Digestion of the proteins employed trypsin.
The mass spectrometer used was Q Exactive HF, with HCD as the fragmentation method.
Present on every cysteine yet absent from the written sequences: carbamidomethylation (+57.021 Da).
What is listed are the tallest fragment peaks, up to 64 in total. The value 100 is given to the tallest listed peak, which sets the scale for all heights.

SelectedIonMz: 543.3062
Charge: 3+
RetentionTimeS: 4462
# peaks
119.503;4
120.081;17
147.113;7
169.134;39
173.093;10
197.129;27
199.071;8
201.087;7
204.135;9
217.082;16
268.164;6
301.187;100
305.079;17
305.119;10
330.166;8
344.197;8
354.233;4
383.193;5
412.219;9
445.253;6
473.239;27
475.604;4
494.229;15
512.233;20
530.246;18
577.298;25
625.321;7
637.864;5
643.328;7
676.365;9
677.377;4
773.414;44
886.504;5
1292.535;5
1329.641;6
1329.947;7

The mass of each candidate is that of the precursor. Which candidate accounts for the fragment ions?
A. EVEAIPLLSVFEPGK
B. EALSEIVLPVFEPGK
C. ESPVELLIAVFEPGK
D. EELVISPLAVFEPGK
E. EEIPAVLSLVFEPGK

EALSEIVLPVFEPGK (B). Matching the b and y ions to the spectrum gives 5 for A, 10 for B, 6 for C, 5 for D and 5 for E.

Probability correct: 0.99
What each peak is: 301.187 = y_3; 773.414 = y_7; 169.134 = PV-CO internal; 473.239 = PVFE internal; 197.129 = PV internal; 577.298 = y_5; 512.233 = b_5-H2O; 530.246 = b_5; 120.081 = imm F; 217.082 = SE internal; 173.093 = a_2; 204.135 = y_2; 676.365 = y_6; 412.219 = y_4-H2O; 344.197 = PVF internal; 330.166 = LSE internal; 199.071 = SE-H2O internal; 643.328 = b_6; 201.087 = b_2; 147.113 = y_1; 625.321 = b_6-H2O; 383.193 = b_4-H2O; 886.504 = y_8